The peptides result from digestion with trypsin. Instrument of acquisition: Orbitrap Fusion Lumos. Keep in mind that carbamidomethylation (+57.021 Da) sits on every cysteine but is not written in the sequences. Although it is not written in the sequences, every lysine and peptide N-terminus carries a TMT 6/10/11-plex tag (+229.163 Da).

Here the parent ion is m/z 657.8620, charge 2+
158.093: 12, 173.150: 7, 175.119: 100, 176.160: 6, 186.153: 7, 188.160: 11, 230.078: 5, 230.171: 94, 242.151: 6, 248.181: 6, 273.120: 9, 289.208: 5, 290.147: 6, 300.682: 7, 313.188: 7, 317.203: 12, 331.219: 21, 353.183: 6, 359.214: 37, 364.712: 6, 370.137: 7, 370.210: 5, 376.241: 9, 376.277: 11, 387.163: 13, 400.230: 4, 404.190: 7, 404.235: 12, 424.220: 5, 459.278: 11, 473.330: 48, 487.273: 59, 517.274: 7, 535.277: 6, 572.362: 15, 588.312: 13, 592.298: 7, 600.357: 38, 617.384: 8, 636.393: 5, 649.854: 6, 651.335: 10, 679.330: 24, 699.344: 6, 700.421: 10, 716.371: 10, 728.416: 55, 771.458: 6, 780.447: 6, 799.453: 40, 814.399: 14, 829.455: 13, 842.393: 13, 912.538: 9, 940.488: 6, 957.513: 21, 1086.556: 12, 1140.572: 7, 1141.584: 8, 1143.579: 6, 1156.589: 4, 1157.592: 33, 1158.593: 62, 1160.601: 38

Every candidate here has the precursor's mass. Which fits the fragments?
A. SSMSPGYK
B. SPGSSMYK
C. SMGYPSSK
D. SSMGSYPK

The answer is D.

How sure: confident
Fragment ions:
376.277	y1
473.330	y2
636.393	y3
780.447	y5
317.203	b1
404.235	b2
535.277	b3
592.298	b4
679.330	b5
842.393	b6
289.208	a1
376.241	a2
651.335	a5
814.399	a6
230.171	tag ion